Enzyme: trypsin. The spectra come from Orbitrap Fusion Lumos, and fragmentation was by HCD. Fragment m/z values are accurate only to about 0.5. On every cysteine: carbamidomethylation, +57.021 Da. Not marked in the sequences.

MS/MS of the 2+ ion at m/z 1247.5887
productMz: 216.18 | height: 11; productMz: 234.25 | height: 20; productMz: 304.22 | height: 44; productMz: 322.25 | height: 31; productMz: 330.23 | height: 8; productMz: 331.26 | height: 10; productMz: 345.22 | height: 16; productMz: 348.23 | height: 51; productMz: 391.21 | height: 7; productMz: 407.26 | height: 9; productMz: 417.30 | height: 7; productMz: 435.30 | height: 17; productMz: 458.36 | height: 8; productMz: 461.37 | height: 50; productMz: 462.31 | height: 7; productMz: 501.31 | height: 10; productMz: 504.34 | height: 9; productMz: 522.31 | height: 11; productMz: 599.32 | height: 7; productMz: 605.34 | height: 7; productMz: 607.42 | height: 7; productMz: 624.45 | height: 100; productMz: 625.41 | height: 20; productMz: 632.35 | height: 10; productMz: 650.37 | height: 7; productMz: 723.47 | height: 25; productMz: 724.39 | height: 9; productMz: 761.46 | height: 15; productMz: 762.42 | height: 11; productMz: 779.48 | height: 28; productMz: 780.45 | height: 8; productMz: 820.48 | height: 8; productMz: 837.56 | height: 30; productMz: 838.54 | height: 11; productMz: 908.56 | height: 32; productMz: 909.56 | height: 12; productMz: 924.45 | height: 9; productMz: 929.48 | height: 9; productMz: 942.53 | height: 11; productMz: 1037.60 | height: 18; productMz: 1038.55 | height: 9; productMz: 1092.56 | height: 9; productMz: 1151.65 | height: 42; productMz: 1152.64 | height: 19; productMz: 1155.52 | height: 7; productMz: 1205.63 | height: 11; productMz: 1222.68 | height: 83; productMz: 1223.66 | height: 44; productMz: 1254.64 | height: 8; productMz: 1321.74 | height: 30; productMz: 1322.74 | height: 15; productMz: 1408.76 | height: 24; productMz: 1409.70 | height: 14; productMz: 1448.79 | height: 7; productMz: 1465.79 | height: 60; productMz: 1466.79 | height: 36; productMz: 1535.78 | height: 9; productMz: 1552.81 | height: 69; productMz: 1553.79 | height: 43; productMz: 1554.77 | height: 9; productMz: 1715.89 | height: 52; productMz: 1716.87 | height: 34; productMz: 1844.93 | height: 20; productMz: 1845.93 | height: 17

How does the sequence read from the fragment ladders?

With m/z 1247.5887 and charge 2+, the precursor has a neutral mass of 2493.163 Da.

In the y series, reading runs from the C-terminus and begins at water plus a proton (19.018):
y2 234.25: +215.23 = possibly K/Q + S, or N + T
y3 348.23: +113.98 = N
y4 461.37: +113.14 = L/I
y5 624.45: +163.08 = Y
y6 723.47: +99.02 = V
y7 837.56: +114.09 = N
y8 908.56: +71.00 = A
y9 1037.60: +129.04 = E
y10 1151.65: +114.05 = N
y11 1222.68: +71.03 = A
y12 1321.74: +99.06 = V
y13 1408.76: +87.02 = S
y14 1465.79: +57.03 = G
y15 1552.81: +87.02 = S
y16 1715.89: +163.08 = Y
y17 1844.93: +129.04 = E
From the final y ion to the whole peptide (MH+): 649.24 = a gap (residues unknown)

b series, reading in from the N-terminus, initial value a proton (1.007):
b ion 322.25: +321.24 = a gap (residues unknown)
b ion 435.30: +113.05 = L/I
b ion 522.31: +87.01 = S
b ion 650.37: +128.06 = K/Q
b ion 779.48: +129.11 = E
b ion 942.53: +163.05 = Y

Together the steps give (321.24 Da)LS(K/Q)EYSGSVANEANVYLN(215.23 Da), with each open stretch written as its mass. Each L may be isoleucine.

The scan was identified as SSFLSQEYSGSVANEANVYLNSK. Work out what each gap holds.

SSF weighs 321.132, for the gap of 321.24.
SK weighs 215.127, for the gap of 215.23.
The whole peptide comes to 2493.166 Da, against 2493.163 measured.

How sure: 99%
What each peak is:
y2-H2O+: 216.18
y2+: 234.25
b3-H2O+: 304.22
b3+: 322.25
y3-H2O+: 330.23
y3-NH3+: 331.26
y3+: 348.23
a4+: 407.26
b4-H2O+: 417.30
b4+: 435.30
y4+: 461.37
y4+ M+1: 462.31
b5-H2O+: 504.34
b5+: 522.31
y5-NH3+: 607.42
y5+: 624.45
y5+ M+1: 625.41
b6-H2O+: 632.35
b6+: 650.37
y6+: 723.47
y6+ M+1: 724.39
b7-H2O+: 761.46
b7+: 779.48
b7+ M+1: 780.45
y7-NH3+: 820.48
y7+: 837.56
y7+ M+1: 838.54
y8+: 908.56
y8+ M+1: 909.56
b8-H2O+: 924.45
b8+: 942.53
y9+: 1037.60
y9+ M+1: 1038.55
y10+: 1151.65
y10+ M+1: 1152.64
b11-H2O+: 1155.52
y11-NH3+: 1205.63
y11+: 1222.68
y11+ M+1: 1223.66
b12-H2O+: 1254.64
y12+: 1321.74
y12+ M+1: 1322.74
y13+: 1408.76
y13+ M+1: 1409.70
y14-NH3+: 1448.79
y14+: 1465.79
y14+ M+1: 1466.79
y15-NH3+: 1535.78
y15+: 1552.81
y15+ M+1: 1553.79
y16+: 1715.89
y16+ M+1: 1716.87
y17+: 1844.93
y17+ M+1: 1845.93